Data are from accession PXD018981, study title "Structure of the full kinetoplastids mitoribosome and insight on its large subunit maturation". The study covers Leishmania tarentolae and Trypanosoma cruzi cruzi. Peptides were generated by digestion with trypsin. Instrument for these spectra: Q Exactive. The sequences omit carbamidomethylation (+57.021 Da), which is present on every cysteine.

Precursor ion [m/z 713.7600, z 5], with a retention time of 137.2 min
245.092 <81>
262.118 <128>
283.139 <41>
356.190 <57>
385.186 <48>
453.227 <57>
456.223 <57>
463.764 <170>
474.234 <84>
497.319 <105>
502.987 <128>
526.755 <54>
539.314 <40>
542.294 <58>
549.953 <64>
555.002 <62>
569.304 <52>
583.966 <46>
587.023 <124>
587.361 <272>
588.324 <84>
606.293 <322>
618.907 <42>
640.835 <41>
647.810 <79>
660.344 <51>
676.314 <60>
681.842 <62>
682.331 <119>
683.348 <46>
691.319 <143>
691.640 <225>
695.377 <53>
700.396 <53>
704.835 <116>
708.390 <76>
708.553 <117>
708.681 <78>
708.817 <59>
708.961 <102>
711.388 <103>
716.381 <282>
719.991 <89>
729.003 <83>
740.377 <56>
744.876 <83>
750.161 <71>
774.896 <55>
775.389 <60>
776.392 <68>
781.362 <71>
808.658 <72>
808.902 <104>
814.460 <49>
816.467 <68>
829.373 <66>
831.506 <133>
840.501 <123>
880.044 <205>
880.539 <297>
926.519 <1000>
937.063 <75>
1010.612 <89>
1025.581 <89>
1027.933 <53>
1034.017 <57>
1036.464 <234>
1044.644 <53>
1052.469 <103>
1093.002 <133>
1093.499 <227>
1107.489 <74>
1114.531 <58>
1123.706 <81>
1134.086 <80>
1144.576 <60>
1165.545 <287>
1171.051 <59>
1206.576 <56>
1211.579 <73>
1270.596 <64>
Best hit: GKGGSMHMYSVKNNFFGGN(+0.98)GIVGAQVPIGAGLGWR (prob. 0.35); GKGGSMHMYSVKNN(+0.98)FFGGNGIVGAQVPIGAGLGWR (prob. 0.10); GKGGSMHMYSVKN(+0.98)NFFGGNGIVGAQVPIGAGLGWR (prob. 0.10)
Measured neutral mass: 3563.764 Da
Explained peaks for the leading candidate:
| m/z | ion |
|---|---|
| 262.118 | internal FGG |
| 283.139 | b4-NH3 |
| 356.190 | internal VGAQ |
| 463.764 | y9++ |
| 588.324 | y5 |
| 691.319 | b20+++ |
| 716.381 | y7 |
| 729.003 | b21+++ |
| 926.519 | y9 |
| 1025.581 | y10 |
| 1027.933 | b20-NH3++ |
| 1036.464 | b20++ |
| 1093.002 | b21++ |
| 1093.499 | b21++ isotope |
| 1171.051 | b23++ |
| 1206.576 | b24++ |
| 1270.596 | b25++ |